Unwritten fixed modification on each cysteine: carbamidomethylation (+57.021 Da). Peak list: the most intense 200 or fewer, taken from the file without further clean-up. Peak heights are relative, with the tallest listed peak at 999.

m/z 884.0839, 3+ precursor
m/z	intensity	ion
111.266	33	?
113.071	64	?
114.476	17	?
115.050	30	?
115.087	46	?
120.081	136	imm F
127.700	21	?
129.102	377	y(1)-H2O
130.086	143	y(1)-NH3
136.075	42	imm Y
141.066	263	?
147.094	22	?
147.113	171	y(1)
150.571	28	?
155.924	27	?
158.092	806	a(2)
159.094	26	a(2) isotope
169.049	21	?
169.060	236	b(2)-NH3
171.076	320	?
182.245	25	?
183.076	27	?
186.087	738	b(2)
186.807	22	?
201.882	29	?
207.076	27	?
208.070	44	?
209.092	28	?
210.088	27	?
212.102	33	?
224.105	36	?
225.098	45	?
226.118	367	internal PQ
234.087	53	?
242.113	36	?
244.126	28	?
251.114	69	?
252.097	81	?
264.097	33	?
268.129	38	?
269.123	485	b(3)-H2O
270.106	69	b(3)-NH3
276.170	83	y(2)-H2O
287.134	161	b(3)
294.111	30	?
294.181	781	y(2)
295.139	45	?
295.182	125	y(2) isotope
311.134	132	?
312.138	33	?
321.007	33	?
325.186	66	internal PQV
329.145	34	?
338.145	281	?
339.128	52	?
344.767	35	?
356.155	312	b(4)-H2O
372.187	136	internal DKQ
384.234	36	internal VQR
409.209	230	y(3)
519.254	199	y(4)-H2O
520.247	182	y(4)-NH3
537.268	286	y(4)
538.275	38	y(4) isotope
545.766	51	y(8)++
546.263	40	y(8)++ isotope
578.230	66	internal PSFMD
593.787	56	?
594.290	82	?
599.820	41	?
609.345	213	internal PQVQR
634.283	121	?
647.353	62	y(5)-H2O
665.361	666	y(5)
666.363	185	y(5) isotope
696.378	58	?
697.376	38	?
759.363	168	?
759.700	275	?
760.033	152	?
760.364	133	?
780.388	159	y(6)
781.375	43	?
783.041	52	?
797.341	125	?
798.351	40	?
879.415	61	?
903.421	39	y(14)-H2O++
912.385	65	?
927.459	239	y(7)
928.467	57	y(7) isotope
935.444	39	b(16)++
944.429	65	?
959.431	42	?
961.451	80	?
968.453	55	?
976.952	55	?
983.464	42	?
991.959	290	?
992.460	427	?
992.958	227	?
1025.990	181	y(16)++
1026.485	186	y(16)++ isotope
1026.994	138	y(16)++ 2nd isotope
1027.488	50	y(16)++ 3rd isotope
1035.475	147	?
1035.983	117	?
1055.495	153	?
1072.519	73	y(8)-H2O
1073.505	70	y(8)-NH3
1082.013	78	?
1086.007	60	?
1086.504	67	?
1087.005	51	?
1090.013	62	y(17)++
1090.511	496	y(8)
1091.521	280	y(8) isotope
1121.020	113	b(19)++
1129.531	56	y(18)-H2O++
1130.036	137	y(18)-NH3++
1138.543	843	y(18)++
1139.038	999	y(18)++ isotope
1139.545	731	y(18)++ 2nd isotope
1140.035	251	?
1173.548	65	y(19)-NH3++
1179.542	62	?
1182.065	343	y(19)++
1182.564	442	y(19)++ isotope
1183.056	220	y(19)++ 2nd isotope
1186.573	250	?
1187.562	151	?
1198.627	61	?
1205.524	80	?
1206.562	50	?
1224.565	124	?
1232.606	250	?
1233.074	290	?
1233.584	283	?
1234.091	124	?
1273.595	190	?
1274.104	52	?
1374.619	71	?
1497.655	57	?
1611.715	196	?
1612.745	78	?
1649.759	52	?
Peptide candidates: {"NATSPQVQRPSFMDYFDKQDFK with an M+1 precursor": "90%"}
Elemental formula: C118H173N31O37S
Explained intensity: 62%
Cleavages seen: 13 of 21
From protein: Serine/threonine-protein kinase 3 (STK3, Q13188)
Location: 382-403
Species: Homo sapiens
Stretches of unproven order: N1-A2, V7-D14

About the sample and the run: Species: Homo sapiens. Peptides were produced with trypsin as the protease. The experiment used HCD for fragmentation.